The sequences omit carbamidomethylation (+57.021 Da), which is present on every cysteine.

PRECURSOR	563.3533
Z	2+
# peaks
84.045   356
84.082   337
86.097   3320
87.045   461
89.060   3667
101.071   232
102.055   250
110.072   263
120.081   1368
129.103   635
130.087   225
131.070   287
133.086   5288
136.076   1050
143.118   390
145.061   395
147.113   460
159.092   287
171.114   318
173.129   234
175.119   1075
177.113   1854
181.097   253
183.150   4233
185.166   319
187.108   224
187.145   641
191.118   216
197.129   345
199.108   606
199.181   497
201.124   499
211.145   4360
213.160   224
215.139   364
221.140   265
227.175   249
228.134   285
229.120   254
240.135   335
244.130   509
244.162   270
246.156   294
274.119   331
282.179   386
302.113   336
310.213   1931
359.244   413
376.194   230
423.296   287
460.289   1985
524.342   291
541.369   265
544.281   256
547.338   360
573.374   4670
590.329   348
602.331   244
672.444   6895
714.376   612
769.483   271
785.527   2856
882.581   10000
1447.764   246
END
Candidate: unassigned

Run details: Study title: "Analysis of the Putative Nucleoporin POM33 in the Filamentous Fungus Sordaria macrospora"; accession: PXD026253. The sample is from Sordaria macrospora. The sample: material: mycelium; medium: biomalt maize medium (BMM), liquid; time: 3 days growth; extract: anti-TagRFP-T pulldown, in-gel tryptic digest. Protease: trypsin. The experiment used Q Exactive HF as its mass spectrometer. The peak lists were processed by MaxQuant, which moves fragments of known charge to their 1+ m/z.